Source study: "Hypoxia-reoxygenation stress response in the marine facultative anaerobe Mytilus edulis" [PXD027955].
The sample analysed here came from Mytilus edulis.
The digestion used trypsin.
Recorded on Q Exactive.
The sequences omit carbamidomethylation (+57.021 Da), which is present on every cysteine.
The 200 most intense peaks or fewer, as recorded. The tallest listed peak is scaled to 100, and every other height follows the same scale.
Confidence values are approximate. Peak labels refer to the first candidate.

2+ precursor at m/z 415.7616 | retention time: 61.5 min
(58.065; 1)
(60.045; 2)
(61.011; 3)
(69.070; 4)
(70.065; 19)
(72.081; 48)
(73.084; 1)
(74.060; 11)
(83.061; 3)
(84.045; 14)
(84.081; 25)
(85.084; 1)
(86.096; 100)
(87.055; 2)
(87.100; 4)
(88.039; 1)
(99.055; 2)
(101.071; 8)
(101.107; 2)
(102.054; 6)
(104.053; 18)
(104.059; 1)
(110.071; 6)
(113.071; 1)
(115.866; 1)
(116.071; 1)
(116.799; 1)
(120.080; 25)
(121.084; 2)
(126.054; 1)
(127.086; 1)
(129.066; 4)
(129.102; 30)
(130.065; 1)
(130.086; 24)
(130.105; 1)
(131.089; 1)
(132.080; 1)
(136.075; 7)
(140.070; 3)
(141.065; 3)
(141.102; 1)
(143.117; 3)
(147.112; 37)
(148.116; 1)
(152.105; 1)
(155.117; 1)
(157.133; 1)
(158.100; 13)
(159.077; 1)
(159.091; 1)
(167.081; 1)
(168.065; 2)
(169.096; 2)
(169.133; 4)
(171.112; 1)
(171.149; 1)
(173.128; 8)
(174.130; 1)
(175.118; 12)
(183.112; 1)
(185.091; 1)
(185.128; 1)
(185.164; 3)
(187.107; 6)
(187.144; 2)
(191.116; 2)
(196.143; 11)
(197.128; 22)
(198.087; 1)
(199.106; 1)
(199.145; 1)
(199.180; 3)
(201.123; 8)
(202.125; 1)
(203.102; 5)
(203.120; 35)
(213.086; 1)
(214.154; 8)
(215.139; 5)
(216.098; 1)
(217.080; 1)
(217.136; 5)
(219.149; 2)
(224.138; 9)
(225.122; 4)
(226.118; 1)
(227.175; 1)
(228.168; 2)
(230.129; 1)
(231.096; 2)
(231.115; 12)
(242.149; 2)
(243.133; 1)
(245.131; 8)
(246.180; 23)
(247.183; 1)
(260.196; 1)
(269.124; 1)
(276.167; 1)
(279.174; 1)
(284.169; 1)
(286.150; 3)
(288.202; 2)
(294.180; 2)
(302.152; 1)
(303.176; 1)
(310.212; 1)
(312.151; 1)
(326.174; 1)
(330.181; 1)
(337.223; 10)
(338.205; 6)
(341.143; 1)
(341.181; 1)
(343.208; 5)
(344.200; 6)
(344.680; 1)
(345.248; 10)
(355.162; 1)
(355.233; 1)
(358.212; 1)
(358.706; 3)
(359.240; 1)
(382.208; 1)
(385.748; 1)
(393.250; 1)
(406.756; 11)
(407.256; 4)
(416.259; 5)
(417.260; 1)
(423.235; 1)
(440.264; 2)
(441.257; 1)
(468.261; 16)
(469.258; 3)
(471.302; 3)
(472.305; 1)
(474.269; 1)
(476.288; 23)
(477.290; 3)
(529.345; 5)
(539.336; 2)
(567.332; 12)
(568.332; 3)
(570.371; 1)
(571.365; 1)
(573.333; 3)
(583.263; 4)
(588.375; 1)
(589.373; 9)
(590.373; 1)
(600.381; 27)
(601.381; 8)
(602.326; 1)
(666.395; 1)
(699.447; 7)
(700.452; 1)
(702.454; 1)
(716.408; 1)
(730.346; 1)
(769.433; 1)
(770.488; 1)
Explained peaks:
* 147.112 = y1 +K
* 246.180 = y2 +V
* 345.248 = y3 +V
* 476.288 = y4 +M
* 589.373 = y5 +I
* 702.454 = y6 +L
* 242.149 = b2 +QL
* 355.233 = b3 +I
* 129.102 = y1-H2O
* 130.086 = y1-NH3
* 228.168 = y2-H2O
* 224.138 = b2-H2O
* 225.122 = b2-NH3
* 337.223 = b3-H2O
* 338.205 = b3-NH3
* 468.261 = b4-H2O
* 567.332 = b5-H2O
* 666.395 = b6-H2O
* 101.071 = a1
* 214.154 = a2
* 406.756 = precursor-H2O^2
* 171.149 = int(VV-CO)
* 199.145 = int(VV)
* 199.180 = int(LI-CO)
* 203.120 = int(MV-CO)
* 217.136 = int(IM-CO)
* 227.175 = int(LI)
* 231.115 = int(MV)
* 245.131 = int(IM)
* 330.181 = int(MVV)
* 344.200 = int(IMV)
* 358.212 = int(LIM)
* 72.081 = V immonium
* 84.045 = Q-NH3 immonium
* 84.081 = K-NH3 immonium
* 86.096 = L/I immonium
* 101.107 = K immonium
* 104.053 = M immonium
* 73.084 = V immonium isotope
* 85.084 = K-NH3 immonium isotope
* 87.100 = L/I immonium isotope
* 130.105 = y1-H2O isotope
* 131.089 = y1-NH3 isotope
* 148.116 = y1 isotope
* 247.183 = y2 isotope
* 407.256 = precursor-H2O^2 isotope
* 477.290 = y4 isotope
* 568.332 = b5-H2O isotope
* 590.373 = y5 isotope
Interpretation: QLIMVVK
Confidence: high, 99%
Mods: none | Molecular formula: C38H71N9O9S | Calculated monoisotopic mass: 829.5095 Da | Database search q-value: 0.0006 | From protein: Clathrin heavy chain (MEDL_5852, A0A8S3Q3R5) | Residues: 837-843 | Order taken from the database: none